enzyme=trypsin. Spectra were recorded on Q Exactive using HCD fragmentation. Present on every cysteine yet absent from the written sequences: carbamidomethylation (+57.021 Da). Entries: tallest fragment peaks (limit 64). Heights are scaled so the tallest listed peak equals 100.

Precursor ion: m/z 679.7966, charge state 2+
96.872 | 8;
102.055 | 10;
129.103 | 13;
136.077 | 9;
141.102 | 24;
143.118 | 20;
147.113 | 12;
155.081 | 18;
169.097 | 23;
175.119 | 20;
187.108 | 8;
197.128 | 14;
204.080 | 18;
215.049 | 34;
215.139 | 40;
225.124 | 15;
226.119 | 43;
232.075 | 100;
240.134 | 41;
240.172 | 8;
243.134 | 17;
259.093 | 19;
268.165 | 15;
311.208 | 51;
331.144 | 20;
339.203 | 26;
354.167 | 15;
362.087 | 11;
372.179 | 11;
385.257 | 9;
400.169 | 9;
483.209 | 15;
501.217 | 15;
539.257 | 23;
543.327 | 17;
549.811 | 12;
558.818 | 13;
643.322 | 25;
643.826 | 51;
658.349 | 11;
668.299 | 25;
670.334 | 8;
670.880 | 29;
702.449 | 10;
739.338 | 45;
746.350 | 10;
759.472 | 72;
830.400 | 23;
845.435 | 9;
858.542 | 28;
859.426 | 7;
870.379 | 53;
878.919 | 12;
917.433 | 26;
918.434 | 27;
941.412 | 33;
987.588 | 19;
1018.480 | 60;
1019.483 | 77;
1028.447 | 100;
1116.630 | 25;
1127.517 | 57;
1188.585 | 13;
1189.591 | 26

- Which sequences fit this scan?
  1) ACVSAMAESYNR (0.99)

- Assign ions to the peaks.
  175.119 [y1+], 539.257 [y4+], 668.299 [y5+], 739.338 [y6+], 870.379 [y7+], 941.412 [y8+], 1028.447 [y9+], 1127.517 [y10+], 232.075 [b2+], 331.144 [b3+], 400.169 [b4-H2O+], 204.080 [a2+], 102.055 [E immonium], 136.077 [Y immonium]

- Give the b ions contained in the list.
  b2 and b3.